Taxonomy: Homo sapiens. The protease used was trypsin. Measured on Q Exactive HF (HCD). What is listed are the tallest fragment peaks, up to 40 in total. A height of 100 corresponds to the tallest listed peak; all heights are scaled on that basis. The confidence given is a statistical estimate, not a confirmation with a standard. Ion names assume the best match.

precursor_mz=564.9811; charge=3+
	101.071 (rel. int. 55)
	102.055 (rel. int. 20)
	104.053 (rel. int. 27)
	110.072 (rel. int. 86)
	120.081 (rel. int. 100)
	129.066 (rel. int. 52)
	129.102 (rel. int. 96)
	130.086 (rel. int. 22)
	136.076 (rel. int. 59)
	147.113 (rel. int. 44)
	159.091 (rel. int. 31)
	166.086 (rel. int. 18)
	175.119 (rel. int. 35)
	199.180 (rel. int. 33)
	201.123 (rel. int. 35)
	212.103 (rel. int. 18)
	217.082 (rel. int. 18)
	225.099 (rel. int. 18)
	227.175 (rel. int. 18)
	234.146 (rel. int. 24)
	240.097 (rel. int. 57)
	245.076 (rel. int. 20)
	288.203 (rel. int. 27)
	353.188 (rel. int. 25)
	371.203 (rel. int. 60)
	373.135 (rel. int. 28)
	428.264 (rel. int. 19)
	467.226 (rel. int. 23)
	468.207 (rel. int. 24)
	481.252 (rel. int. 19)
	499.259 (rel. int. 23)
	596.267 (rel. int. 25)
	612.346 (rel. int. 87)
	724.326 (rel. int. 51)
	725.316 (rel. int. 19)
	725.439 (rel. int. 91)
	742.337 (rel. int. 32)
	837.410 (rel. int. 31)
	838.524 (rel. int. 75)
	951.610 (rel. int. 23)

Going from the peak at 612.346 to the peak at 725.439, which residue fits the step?
It works out to 113.093, which fits leucine or isoleucine (L/I) (residue mass 113.084).

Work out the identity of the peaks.
101.071: a1, 102.055: imm(E), 110.072: imm(H), 129.102: y1-H2O, 130.086: y1-NH3, 147.113: y1, 199.180: internal-IL-CO, 217.082: internal-DE-CO, 225.099: internal-HS, 227.175: internal-IL, 234.146: y2, 240.097: b2-NH3, 245.076: internal-DE, 353.188: b3-NH3, 371.203: y3, 373.135: internal-DEQ, 467.226: b4-H2O, 468.207: b4-NH3, 481.252: y4-H2O, 499.259: y4, 596.267: b5-H2O, 612.346: y5, 724.326: b6-H2O, 725.316: b6-NH3, 725.439: y6, 742.337: b6, 837.410: b7-H2O, 838.524: y7, 951.610: y8

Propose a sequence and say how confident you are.
1. QQLDEQILLLQHSK, high, 99%

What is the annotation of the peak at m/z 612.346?
The peak at m/z 612.346 is the ion y5, which here means the last 5 residues (LQHSK), charge 1+.